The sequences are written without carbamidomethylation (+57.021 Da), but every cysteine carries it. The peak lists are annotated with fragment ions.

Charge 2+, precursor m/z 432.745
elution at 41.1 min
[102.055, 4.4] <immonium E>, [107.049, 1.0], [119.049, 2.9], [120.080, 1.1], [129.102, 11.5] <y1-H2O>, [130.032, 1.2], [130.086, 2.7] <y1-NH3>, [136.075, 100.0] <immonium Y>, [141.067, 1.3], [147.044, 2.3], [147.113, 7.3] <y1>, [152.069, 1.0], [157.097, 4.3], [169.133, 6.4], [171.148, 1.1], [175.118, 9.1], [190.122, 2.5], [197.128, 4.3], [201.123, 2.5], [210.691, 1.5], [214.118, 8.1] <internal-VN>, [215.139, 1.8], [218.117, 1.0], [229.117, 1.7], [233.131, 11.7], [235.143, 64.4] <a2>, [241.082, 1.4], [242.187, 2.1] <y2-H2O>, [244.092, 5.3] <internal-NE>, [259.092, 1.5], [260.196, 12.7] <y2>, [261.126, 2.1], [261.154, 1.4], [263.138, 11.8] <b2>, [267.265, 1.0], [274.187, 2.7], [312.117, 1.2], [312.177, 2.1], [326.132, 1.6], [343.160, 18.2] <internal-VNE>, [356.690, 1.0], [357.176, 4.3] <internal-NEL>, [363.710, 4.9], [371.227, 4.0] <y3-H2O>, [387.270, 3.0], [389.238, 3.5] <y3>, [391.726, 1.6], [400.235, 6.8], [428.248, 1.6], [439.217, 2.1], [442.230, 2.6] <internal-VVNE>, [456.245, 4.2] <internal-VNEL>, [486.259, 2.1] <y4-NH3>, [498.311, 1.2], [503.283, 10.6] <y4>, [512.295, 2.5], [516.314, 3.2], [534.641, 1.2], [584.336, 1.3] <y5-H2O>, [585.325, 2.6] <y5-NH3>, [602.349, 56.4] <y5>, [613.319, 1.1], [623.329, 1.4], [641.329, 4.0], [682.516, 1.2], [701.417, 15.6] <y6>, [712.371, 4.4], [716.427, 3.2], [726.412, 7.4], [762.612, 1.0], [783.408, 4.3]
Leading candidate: YVVNELK
Confidence: near certain, 99%
Share of listed intensity explained: 73%
Backbone bonds with an ion: 6 of 6
Protein match: Glycosyltransferase (AXG93_673s1340, A0A176WIL1)
Residues: 422-428
Residues the ladder does not order: none

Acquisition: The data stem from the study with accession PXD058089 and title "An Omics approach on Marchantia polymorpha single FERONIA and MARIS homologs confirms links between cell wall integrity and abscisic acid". The origin of the sample is Marchantia polymorpha. Sample details: run type: fraction series; material: thallus with rhizoids; pooled conditions: Tak-1, Tak-2, Mpfer-1, Mpmri-1; extract: strong cation exchange fractionation; fraction: SCX fraction 6. For digestion, trypsin was used. Recorded with HCD fragmentation (instrument: Q Exactive Plus).